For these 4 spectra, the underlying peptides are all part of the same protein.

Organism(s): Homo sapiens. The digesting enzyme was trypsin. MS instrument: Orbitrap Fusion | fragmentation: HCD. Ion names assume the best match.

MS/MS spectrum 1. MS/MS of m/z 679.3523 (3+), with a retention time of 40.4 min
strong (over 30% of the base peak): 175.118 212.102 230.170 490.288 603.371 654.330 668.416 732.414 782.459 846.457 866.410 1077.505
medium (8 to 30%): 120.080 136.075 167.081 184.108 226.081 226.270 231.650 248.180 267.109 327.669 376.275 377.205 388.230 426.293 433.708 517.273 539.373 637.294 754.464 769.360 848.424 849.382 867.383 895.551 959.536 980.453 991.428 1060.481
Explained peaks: 175.118 -> y1 +R; 388.230 -> y3 +VN; 517.273 -> y4 +E; 654.330 -> y5 +H; 327.669 -> y5 2+; 769.360 -> y6 +D; 866.410 -> y7 +P; 433.708 -> y7 2+; 980.453 -> y8 +N; 1077.505 -> y9 +P; 377.205 -> b1 +(tmt)-M(ox); 490.288 -> b2 +I; 603.371 -> b3 +L; 732.414 -> b4 +E; 846.457 -> b5 +N; 959.536 -> b6 +I; 849.382 -> y7-NH3; 1060.481 -> y9-NH3; 426.293 -> b2-CH4SO; 539.373 -> b3-CH4SO; 668.416 -> b4-CH4SO; 782.459 -> b5-CH4SO; 184.108 -> internal PN-CO; 212.102 -> internal PN; 267.109 -> internal HE; 230.170 -> cleaved tag
Assignment: (tmt)-M(ox)ILENIPNPDHEVNR
Est. probability: 99%
Other possibilities: none close

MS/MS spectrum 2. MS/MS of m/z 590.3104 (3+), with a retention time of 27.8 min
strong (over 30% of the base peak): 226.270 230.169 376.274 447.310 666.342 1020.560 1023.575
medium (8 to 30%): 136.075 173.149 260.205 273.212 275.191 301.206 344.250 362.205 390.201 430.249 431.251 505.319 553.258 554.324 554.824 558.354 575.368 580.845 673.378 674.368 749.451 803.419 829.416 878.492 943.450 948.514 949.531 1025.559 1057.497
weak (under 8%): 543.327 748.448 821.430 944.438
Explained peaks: 376.274 -> y1 +K(tmt); 447.310 -> y2 +A; 575.368 -> y3 +Q; 390.201 -> b1 +(tmt)-C(cam); 553.258 -> b2 +Y; 666.342 -> b3 +L; 829.416 -> b4 +Y; 943.450 -> b5 +N; 1057.497 -> b6 +N; 558.354 -> y3-NH3; 362.205 -> a1; 136.075 -> imm(Y); 230.169 -> cleaved tag
Assignment: (tmt)-C(cam)YLYNNHQAK(tmt)
Est. probability: 99%
Other possibilities: none close

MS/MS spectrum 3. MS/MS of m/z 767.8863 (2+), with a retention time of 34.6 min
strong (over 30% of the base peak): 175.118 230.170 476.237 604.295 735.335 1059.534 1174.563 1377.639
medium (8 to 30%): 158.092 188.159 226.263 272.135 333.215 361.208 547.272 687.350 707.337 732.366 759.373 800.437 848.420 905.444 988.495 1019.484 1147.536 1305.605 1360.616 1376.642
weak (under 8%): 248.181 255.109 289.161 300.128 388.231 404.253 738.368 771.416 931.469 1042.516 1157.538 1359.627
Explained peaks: 175.118 -> y1 +R; 289.161 -> y2 +N; 388.231 -> y3 +V; 687.350 -> y6 +GNQ; 800.437 -> y7 +I; 931.469 -> y8 +M; 988.495 -> y9 +G; 1059.534 -> y10 +A; 1174.563 -> y11 +D; 361.208 -> b1 +(tmt)-M; 476.237 -> b2 +D; 547.272 -> b3 +A; 604.295 -> b4 +G; 735.335 -> b5 +M; 848.420 -> b6 +I; 905.444 -> b7 +G; 1019.484 -> b8 +N; 1147.536 -> b9 +Q; 158.092 -> y1-NH3; 272.135 -> y2-NH3; 1042.516 -> y10-NH3; 1157.538 -> y11-NH3; 333.215 -> a1; 707.337 -> a5; 759.373 -> prec-NH3 2+; 300.128 -> internal GNQ; 230.170 -> cleaved tag
Assignment: (tmt)-MDAGMIGNQVNR
Est. probability: 99%
Other possibilities: none close

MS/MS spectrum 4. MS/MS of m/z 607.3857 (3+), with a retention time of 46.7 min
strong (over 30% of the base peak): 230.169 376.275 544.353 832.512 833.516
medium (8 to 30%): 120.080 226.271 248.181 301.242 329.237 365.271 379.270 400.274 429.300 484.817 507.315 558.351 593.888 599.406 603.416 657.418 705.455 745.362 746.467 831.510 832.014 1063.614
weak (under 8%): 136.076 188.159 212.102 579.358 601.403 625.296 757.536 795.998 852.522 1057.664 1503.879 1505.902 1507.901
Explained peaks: 376.275 -> y1 +K(tmt); 507.315 -> y2 +M; 705.455 -> y4 +VV; 852.522 -> y5 +F; 1063.614 -> y7 +PN; 746.467 -> y9 2+ +AK(tmt); 329.237 -> b1 +(tmt)-V; 400.274 -> b2 +A; 757.536 -> b3 +K(tmt); 379.270 -> b3 2+; 484.817 -> b5 2+ +PN; 558.351 -> b6 2+ +F; 657.418 -> b8 2+ +VV; 301.242 -> a1; 212.102 -> internal PN; 429.300 -> internal AK(tmt); 120.080 -> imm(F); 230.169 -> cleaved tag
Assignment: (tmt)-VAK(tmt)PNFVVMK(tmt)
Est. probability: 99%
Other possibilities: none close

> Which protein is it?
N-alpha-acetyltransferase 35, NatC auxiliary subunit (NAA35, Q5VZE5).

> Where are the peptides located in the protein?
MDAGMIGNQVNR (70-81), CYLYNNHQAK (409-418), MILENIPNPDHEVNR (668-682), VAKPNFVVMK (686-695).

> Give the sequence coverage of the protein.
Out of 725 residues, 47; that is 6%.